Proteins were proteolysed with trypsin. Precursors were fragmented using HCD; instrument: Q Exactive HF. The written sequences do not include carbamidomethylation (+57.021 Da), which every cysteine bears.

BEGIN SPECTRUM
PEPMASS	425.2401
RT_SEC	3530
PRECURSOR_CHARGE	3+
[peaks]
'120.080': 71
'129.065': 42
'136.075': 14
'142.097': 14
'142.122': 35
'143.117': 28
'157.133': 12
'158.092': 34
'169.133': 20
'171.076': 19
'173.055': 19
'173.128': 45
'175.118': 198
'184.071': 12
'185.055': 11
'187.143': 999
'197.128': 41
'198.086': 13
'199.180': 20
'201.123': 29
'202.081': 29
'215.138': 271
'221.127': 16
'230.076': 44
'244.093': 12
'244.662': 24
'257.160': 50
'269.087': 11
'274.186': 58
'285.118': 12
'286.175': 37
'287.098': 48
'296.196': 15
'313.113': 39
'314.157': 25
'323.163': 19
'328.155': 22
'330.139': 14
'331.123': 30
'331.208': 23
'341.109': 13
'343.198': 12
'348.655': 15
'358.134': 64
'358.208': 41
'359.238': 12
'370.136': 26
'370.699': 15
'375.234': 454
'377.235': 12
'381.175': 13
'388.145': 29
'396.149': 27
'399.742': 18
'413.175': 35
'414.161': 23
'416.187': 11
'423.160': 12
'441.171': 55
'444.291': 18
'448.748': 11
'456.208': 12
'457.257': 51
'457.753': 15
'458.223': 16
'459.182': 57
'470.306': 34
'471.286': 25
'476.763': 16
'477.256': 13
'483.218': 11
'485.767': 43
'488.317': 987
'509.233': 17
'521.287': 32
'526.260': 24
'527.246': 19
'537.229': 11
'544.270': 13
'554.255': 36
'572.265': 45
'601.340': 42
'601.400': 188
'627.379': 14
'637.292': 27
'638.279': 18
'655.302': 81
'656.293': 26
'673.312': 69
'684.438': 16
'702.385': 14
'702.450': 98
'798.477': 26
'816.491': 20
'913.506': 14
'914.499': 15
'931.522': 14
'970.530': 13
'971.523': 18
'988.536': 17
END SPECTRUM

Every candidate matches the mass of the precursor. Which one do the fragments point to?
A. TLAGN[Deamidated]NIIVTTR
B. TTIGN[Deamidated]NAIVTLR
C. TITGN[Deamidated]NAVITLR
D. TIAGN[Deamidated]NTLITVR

Which one? D, TIAGN[Deamidated]NTLITVR. Matches (b and y ions) = 10 for A, 5 for B, 4 for C and 16 for D.

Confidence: confident
Matched peaks: [(175.118, "y(1)"), (274.186, "y(2)"), (375.234, "y(3)"), (488.317, "y(4)"), (244.662, "y(4)^2"), (601.400, "y(5)"), (702.450, "y(6)"), (816.491, "y(7)"), (931.522, "y(8)"), (988.536, "y(9)"), (215.138, "b(2)"), (286.175, "b(3)"), (343.198, "b(4)"), (458.223, "b(5)"), (572.265, "b(6)"), (673.312, "b(7)"), (158.092, "y(1)-NH3"), (257.160, "y(2)-NH3"), (358.208, "y(3)-NH3"), (470.306, "y(4)-H2O"), (471.286, "y(4)-NH3"), (684.438, "y(6)-H2O"), (798.477, "y(7)-H2O"), (399.742, "y(7)-H2O^2"), (913.506, "y(8)-H2O"), (914.499, "y(8)-NH3"), (457.257, "y(8)-H2O^2"), (457.753, "y(8)-NH3^2"), (970.530, "y(9)-H2O"), (485.767, "y(9)-H2O^2"), (521.287, "y(10)-H2O^2"), (197.128, "b(2)-H2O"), (554.255, "b(6)-H2O"), (655.302, "b(7)-H2O"), (187.143, "a(2)"), (544.270, "a(6)"), (129.065, "int. AG"), (173.055, "int. GN[Deamidated]"), (173.128, "int. TV-CO"), (201.123, "int. TV"), (202.081, "int. N[Deamidated]N-CO"), (230.076, "int. N[Deamidated]N"), (244.093, "int. AGN[Deamidated]"), (287.098, "int. GN[Deamidated]N"), (313.113, "int. N[Deamidated]NT-H2O"), (331.123, "int. N[Deamidated]NT"), (358.134, "int. AGN[Deamidated]N"), (388.145, "int. GN[Deamidated]NT")]